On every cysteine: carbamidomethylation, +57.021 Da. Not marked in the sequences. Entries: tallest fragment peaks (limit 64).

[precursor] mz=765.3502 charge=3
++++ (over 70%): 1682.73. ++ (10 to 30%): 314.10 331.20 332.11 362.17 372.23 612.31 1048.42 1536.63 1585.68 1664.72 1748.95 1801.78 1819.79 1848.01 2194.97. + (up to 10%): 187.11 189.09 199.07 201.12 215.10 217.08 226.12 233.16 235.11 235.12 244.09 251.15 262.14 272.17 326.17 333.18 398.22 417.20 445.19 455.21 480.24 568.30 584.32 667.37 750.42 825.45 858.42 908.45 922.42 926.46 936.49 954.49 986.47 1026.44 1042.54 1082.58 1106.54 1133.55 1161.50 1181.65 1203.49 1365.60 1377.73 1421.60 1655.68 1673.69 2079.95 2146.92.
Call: VDFIHPGYGFLSENSEFADK with a sodium ion in place of a proton (+21.982 Da) (unlocalised) [fairly high]
Fragment matches:
m/z 187.11: a2+
m/z 189.09: int(SE-CO)
m/z 199.07: int(SE-H2O)
m/z 201.12: int(LS)
m/z 215.10: b2+
m/z 217.08: int(SE)
m/z 235.12: int(HP)
m/z 251.15: int(IH)
m/z 262.14: y2+
m/z 333.18: y3+
m/z 362.17: b3+
m/z 398.22: int(FIH)
m/z 480.24: y4+
m/z 584.32: a5+
m/z 612.31: b5+
m/z 986.47: b9+
m/z 1048.42: y9+
m/z 1133.55: b10+
m/z 1161.50: y10+
m/z 1365.60: y12+
m/z 1585.68: y14+
m/z 1664.72: y15-H2O+
m/z 1682.73: y15+
m/z 1801.78: y16-H2O+
m/z 1819.79: y16+
m/z 2079.95: y18+
m/z 2194.97: y19+

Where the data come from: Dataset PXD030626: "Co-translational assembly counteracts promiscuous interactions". Organism of origin: Saccharomyces cerevisiae. Recorded for this sample: material: affinity pull-down eluate. The digest was prepared with trypsin. The measurements were made on Orbitrap Fusion Lumos. The peak lists were processed by MaxQuant, which moves fragments of known charge to their 1+ m/z.